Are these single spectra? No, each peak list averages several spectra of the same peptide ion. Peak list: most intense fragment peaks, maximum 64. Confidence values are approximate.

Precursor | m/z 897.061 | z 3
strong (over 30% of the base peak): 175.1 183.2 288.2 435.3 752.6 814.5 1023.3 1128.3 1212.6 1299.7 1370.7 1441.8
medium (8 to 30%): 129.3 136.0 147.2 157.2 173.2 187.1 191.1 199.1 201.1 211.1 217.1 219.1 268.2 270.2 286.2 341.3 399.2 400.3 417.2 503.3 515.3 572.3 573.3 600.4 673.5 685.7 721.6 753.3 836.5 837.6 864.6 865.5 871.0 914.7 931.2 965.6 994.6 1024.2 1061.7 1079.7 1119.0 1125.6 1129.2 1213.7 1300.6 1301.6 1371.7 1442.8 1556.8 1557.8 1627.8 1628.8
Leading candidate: MSSEPIGC[Carbamidomethyl]SLADAASSC[Carbamidomethyl]EYTHFLR
Posterior probability: 0.99
PTMs: carbamidomethylation on C8 and carbamidomethylation on C17
Chemical formula: C112H173N31O40S3
Calculated monoisotopic mass: 2688.1618 Da
Explained intensity: 65%
Backbone bonds with an ion: 21 of 23
Peak labels: {"y1 +R": 175.1, "y2 +L": 288.2, "y3 +F": 435.3, "y4 +H": 572.3, "y5 +T": 673.5, "y6 +Y": 836.5, "y7 +E": 965.6, "y8 +C[Carbamidomethyl]": 1125.6, "y9 +S": 1212.6, "y10 +S": 1299.7, "y11 +A": 1370.7, "y12 +A": 1441.8, "y12++": 721.6, "y13 +D": 1556.8, "y14 +A": 1627.8, "y14++": 814.5, "y15++ +L": 871.0, "y16++ +S": 914.7, "y17++ +C[Carbamidomethyl]": 994.6, "y18++ +G": 1023.3, "y19++ +I": 1079.7, "y20+++ +P": 752.6, "b2 +MS": 219.1, "y1-H2O": 157.2, "b2-H2O": 201.1, "b4-H2O": 417.2, "a2": 191.1, "y20++ or b21++": 1128.3, "y6 M+1": 837.6, "y9 M+1": 1213.7, "y10 M+1": 1300.6, "y11 M+1": 1371.7, "y12 M+1": 1442.8, "y13 M+1": 1557.8, "y14 M+1": 1628.8}

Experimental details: Organism of origin: Zea mays. Fragmentation method: HCD. The fragment scans are low resolution (about ±0.5 m/z).